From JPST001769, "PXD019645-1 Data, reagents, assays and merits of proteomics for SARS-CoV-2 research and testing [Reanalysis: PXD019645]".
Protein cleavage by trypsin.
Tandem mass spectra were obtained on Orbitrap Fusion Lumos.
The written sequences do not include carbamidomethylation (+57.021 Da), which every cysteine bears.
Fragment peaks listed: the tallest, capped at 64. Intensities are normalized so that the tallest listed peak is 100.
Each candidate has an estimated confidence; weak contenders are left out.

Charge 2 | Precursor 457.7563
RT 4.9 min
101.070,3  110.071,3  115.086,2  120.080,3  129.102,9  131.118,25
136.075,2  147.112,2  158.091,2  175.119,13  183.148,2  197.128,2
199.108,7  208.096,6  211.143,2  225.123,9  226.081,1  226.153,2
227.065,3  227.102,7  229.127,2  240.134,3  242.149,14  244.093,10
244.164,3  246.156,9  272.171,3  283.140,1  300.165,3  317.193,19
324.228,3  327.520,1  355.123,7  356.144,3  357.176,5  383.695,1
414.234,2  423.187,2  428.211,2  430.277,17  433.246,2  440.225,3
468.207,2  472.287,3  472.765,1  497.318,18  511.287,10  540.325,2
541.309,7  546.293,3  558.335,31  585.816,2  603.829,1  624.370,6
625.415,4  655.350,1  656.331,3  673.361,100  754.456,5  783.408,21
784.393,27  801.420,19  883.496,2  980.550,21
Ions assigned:
  101.070 imm Q
  158.091 y1-NH3
  175.119 y1
  225.123 b2-NH3
  229.127 y2-NH3
  242.149 b2
  244.093 internal-QD
  246.156 y2
  300.165 y3-NH3
  317.193 y3
  357.176 b3
  428.211 internal-DQLA
  430.277 y4
  468.207 b4-NH3
  541.309 y5-NH3
  558.335 y5
  655.350 y6-H2O
  656.331 y6-NH3
  673.361 y6
  783.408 y7-H2O
  784.393 y7-NH3
  801.420 y7
Assignment: LQDQLAAR
Match probability: 0.99
Modifications: none | Molecular formula: C38H67N13O13 | Calculated monoisotopic mass: 913.4981 Da | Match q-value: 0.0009 | Observed mass: 913.498 Da